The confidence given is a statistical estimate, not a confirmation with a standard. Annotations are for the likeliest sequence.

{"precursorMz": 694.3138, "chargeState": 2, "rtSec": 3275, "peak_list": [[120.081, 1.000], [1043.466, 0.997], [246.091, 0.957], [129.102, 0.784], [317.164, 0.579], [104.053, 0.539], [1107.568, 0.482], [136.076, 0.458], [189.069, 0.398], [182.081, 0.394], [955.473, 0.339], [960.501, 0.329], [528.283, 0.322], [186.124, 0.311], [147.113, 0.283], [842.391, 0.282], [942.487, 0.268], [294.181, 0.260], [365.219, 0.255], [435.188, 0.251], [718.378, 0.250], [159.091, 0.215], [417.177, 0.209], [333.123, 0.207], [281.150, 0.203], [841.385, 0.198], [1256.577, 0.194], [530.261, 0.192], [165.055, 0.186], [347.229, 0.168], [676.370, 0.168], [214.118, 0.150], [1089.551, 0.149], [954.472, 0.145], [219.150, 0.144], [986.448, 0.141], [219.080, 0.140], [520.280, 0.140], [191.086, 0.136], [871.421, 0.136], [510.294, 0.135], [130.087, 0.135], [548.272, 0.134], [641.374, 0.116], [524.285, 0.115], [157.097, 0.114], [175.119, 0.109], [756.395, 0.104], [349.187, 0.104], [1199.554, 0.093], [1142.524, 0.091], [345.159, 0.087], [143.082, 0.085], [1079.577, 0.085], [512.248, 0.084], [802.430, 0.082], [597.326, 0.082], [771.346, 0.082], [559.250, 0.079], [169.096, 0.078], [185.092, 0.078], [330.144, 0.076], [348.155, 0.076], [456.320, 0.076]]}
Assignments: 147.113 [y1+ +K], 294.181 [y2+ +F], 365.219 [y3+ +A], 528.283 [y4+ +Y], 756.395 [y6+ +DI], 871.421 [y7+ +D], 986.448 [y8+ +D], 1043.466 [y9+ +G], 1199.554 [y11+ +GV], 1256.577 [y12+ +G], 189.069 [b2+ +MG], 246.091 [b3+ +G], 345.159 [b4+ +V], 129.102 [y1-H2O+], 130.087 [y1-NH3+], 317.164 [a4+], 157.097 [GV internal], 214.118 [GGV internal], 104.053 [imm M], 120.081 [imm F], 136.076 [imm Y]
Matches:
1) MGGVGDDDIYAFK, probability 99%
Theoretical neutral mass: 1386.6126 Da
Precursor error: +0.3 ppm
Bond coverage: 11 of 12
Order not fixed by the main ion series: D8-I9

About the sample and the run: Sample from Maribacter sp. MAR_2009_72. Recorded for this sample: strain: MAR_2009_72 (DSM 29384); material: cells; medium: HaHa_100V with 0.3 g/L casamino acids; treatment: galactose; dose: 2 g/L; time: harvest at OD600 0.25. Enzyme: trypsin. MS instrument: Q Exactive HF | fragmentation: HCD.